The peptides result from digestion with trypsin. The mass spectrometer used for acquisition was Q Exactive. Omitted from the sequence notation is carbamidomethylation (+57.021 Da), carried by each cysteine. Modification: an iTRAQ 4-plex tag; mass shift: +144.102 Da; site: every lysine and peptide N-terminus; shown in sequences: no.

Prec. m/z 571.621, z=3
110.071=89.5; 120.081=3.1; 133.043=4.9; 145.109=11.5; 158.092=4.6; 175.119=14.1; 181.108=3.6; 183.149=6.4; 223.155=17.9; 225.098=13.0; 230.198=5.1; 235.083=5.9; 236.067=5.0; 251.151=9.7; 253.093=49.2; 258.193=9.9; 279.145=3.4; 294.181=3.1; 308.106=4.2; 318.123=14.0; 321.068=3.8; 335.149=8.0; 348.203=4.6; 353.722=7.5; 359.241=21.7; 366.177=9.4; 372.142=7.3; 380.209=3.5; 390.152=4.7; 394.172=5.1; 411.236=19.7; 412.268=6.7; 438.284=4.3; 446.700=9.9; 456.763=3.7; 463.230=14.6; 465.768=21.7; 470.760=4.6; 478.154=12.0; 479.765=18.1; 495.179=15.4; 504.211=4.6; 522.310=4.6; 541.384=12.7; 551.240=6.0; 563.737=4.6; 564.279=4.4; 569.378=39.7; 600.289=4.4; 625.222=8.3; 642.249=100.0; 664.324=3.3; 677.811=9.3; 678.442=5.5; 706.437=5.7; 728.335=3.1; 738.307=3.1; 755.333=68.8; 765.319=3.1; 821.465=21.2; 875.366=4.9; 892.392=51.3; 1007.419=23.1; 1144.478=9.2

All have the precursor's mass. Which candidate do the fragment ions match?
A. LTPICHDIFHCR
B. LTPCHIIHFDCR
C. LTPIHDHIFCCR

Answer: C, LTPIHDHIFCCR.

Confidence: confident
Peak labels: 642.249 [y4], 110.071 [immonium H], 755.333 [y5], 892.392 [y6], 253.093 [int. HD], 569.378 [b4], 1007.419 [y7], 359.241 [b2], 821.465 [b6], 411.236 [b6++], 479.765 [b7++], 223.155 [int. IH-CO], 495.179 [y3], 463.230 [int. PIHD], 175.119 [y1], 318.123 [y2-NH3], 225.098 [int. HD-CO], 541.384 [a4], 478.154 [y3-NH3], 145.109 [cleaved tag], 446.700 [y6++], 258.193 [b1], 251.151 [int. IH], 366.177 [int. IHD], 677.811 [y10++], 1144.478 [y8], 625.222 [y4-NH3], 335.149 [y2], 353.722 [b5++], 706.437 [b5], 678.442 [a5], 230.198 [a1], 875.366 [y6-NH3], 133.043 [immonium C(cam)], 390.152 [int. HDH], 158.092 [y1-NH3], 348.203 [int. PIH], 563.737 [y8-H2O++], 470.760 [b7-H2O++], 504.211 [y7++], 600.289 [int. PIHDH], 438.284 [b3-H2O], 308.106 [int. FC], 321.068 [int. CC], 120.081 [immonium F], 728.335 [y11++], 738.307 [y5-NH3]